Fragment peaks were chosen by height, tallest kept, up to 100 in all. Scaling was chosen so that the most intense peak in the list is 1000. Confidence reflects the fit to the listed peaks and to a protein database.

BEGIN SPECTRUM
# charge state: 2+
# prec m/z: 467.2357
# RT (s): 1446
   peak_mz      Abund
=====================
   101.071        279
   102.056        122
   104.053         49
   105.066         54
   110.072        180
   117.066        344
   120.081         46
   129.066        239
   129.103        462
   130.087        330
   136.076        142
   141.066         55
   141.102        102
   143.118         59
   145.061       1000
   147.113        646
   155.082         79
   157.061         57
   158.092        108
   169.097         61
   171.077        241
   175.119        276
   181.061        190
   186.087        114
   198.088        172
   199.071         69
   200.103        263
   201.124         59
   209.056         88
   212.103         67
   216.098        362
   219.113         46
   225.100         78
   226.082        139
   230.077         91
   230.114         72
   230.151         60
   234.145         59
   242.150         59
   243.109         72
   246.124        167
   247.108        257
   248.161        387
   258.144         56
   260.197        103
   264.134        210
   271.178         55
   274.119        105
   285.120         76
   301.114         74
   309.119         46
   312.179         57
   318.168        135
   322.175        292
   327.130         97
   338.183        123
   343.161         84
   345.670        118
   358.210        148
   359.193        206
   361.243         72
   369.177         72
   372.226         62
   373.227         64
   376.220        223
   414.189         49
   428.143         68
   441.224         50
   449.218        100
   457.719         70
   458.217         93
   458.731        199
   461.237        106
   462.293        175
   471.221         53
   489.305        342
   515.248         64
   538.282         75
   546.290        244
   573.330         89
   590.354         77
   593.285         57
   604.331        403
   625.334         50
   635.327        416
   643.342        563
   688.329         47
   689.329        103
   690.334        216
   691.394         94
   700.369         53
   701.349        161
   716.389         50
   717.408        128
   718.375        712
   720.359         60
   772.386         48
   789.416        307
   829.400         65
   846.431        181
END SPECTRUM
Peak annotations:
imm. Q	101.071
a2	117.066
internal GA	129.066
y1-H2O	129.103
y1-NH3	130.087
b2	145.061
y1	147.113
internal AN-CO	158.092
internal AN	186.087
b3-H2O	198.088
internal QT-H2O	212.103
b3	216.098
internal ND	230.077
internal QT	230.114
y2-H2O	230.151
internal LQ	242.150
internal GAN	243.109
y2	248.161
internal AND	301.114
internal NDL	343.161
y3-H2O	358.210
y3-NH3	359.193
y3	376.220
b5-NH3	428.143
internal NDLQ	471.221
y4	489.305
y5	604.331
y6-H2O	700.369
y6-NH3	701.349
y6	718.375
y7-NH3	772.386
y7	789.416
y8-NH3	829.400
y8	846.431
Shortlist:
- SGANDLQTK (confidence 99%)
Chemical formula: C37H64N12O16
Intensity explained: 50%
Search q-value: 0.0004
Observed mass: 932.457 Da
Stretches of unproven order: none

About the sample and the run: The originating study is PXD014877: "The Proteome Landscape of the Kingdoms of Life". Experimental condition: organism: Gallus gallus; fraction: high-pH fraction 7. Proteins were subjected to digestion with trypsin. Instrument: Q Exactive; fragmentation: HCD.